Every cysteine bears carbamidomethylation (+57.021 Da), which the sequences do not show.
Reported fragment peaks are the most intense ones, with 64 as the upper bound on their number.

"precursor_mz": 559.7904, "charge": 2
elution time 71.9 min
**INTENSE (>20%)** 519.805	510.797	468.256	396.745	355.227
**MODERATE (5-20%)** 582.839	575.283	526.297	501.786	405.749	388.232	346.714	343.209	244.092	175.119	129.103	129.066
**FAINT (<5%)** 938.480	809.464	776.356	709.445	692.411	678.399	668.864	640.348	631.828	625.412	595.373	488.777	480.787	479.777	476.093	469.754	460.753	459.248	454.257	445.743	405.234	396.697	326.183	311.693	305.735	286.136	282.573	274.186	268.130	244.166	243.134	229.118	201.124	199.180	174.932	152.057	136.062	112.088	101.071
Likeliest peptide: LDT(+79.97)PLRPAR
Certainty: confident
Runners-up: none
Chemical formula: C45H80N15O16P | Mass error: +1.6 ppm | Bonds covered: 4 of 8 | From protein: T-lymphocyte surface antigen Ly-9 (LY9, Q9HBG7) | Protein positions: 518-526 | Taxon: Homo sapiens | Order taken from the database: L1-D2, P4-R6, P7-A8
Ion assignments: 112.088 [R-17 immonium], 175.119 [y1], 201.124 [a2], 229.118 [b2], 326.183 [y3-17], 343.209 [y3], 346.714 [y6-17^2], 355.227 [y6^2], 396.745 [y7-98^2], 454.257 [y8-98^2], 510.797 [parent-98^2], 709.445 [y6]

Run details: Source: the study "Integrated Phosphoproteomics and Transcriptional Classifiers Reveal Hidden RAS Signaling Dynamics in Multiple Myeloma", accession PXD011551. Taxonomy: Homo sapiens. Experimental condition: health: multiple myeloma; strain: MM.1S; extract: phosphopeptide enrichment (Fe3+-IMAC). Digested with trypsin. Instrument = Q Exactive Plus; fragmentation = HCD.